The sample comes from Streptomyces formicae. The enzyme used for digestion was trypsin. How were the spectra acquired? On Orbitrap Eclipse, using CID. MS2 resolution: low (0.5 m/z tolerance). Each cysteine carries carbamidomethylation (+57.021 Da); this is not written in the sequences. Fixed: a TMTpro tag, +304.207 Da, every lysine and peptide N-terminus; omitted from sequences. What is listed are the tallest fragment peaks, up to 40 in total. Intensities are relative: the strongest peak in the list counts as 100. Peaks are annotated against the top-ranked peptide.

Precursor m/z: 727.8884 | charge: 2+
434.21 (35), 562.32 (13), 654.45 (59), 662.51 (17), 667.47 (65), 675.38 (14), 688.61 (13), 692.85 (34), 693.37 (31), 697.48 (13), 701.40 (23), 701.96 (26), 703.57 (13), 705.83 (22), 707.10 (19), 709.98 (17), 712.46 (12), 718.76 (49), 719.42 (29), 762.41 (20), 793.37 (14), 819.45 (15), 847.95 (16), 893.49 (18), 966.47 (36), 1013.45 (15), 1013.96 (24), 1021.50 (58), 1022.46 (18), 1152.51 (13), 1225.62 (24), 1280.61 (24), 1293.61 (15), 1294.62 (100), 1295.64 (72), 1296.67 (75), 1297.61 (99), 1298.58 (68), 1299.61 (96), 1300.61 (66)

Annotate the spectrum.
693.37,y5
893.49,y7
1021.50,y8
434.21,b1
562.32,b2
762.41,b4
819.45,b5
966.47,b6
1152.51,b7
1280.61,b8
718.76,prec-H2O++
1022.46,y8 iso1

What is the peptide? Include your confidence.
EQTVGFWQR
Confidence: 99%

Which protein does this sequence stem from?
Mycothiol-dependent maleylpyruvate isomerase metal-binding domain-containing protein (KY5_7492, A0A291QL10), residues 130 to 138.

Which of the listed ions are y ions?
y5, y7 and y8.